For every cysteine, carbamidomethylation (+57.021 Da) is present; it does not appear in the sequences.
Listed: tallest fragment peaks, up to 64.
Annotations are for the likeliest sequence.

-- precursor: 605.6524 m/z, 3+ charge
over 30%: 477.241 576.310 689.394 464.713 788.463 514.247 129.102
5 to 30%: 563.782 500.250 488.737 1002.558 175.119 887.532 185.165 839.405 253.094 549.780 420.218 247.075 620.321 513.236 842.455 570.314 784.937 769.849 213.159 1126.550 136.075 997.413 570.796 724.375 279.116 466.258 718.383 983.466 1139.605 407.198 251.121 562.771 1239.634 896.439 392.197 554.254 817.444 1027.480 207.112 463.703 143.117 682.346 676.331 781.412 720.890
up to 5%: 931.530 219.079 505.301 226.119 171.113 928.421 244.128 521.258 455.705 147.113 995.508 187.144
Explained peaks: 175.12 (y1 +R), 420.22 (y4 +GST), 477.24 (y5 +G), 576.31 (y6 +V), 689.39 (y7 +L), 788.46 (y8 +V), 887.53 (y9 +V), 1002.56 (y10 +D), 1139.61 (y11 +H), 570.31 (y11 2+), 784.94 (y15 2+), 842.46 (y16 2+ +D), 247.08 (b2 +MD), 676.33 (b6), 407.20 (b7 2+ +H), 928.42 (b8 +D), 464.71 (b8 2+), 1027.48 (b9 +V), 514.25 (b9 2+), 1126.55 (b10 +V), 563.78 (b10 2+), 1239.63 (b11 +L), 620.32 (b11 2+), 455.71 (b8-H2O 2+), 219.08 (a2), 185.17 (internal-VL-CO), 213.16 (internal-VL), 253.09 (internal-HD)
Putative peptide: MDK(+14.02)STVHDVVLVGGSTR
Confidence: 0.45
Precursor neutral mass: 1813.935 Da

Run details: Peptides were generated by digestion with trypsin. The experiment used Q Exactive HF as its mass spectrometer.